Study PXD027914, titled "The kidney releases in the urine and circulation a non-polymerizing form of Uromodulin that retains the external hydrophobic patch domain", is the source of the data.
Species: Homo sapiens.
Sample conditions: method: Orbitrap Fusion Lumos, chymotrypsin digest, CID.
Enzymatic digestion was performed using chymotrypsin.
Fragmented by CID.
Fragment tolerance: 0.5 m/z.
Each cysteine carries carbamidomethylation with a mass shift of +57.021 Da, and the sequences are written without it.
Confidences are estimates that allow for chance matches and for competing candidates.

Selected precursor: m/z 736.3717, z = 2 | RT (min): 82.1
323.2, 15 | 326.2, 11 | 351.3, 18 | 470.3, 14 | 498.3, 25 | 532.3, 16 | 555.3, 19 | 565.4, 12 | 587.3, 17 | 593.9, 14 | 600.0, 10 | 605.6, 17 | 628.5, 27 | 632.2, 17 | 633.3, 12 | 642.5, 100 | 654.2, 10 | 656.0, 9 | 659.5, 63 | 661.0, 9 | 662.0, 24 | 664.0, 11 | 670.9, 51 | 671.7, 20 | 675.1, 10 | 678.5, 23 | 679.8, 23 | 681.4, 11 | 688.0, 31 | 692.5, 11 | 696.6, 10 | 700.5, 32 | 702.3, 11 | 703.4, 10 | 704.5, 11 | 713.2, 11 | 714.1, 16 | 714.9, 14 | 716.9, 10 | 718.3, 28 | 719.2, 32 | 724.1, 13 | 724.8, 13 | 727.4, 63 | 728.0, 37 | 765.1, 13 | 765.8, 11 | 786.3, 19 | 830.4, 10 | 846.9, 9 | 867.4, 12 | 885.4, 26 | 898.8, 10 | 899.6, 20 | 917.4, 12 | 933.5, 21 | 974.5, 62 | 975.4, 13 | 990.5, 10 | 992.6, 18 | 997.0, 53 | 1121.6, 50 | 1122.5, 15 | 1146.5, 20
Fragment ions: 326.2 is y3 +HGL; 587.3 is y5 +NF; 702.3 is y6 +D; 830.4 is y7 +K; 917.4 is y8 +S; 974.5 is y9 +G; 1121.6 is y10 +F; 659.5 is y12^2+ +PV; 688.0 is y13^2+ +G; 351.3 is b4; 498.3 is b5 +F; 555.3 is b6 +G; 885.4 is b9 +SKD; 1146.5 is b11 +NF; 670.9 is b13^2+ +HG; 867.4 is b9-18; 323.2 is a4; 470.3 is a5; 642.5 is b7 or b12^2+; 727.4 is precursor-18^2+; 975.4 is y9 13C; 1122.5 is y10 13C
Matches:
- PGPVFGSKDNFHGL 99%
Molecular formula: C68H98N18O19
Calculated mass: 1470.7256 Da
Explained intensity: 48%
Backbone bonds with an ion: 10 of 13
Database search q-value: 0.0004
Protein: Vesicular integral-membrane protein VIP36 (LMAN2, Q12907)
Organism: Homo sapiens
Measured neutral mass: 1470.729 Da
Termini: one end was not made by the enzyme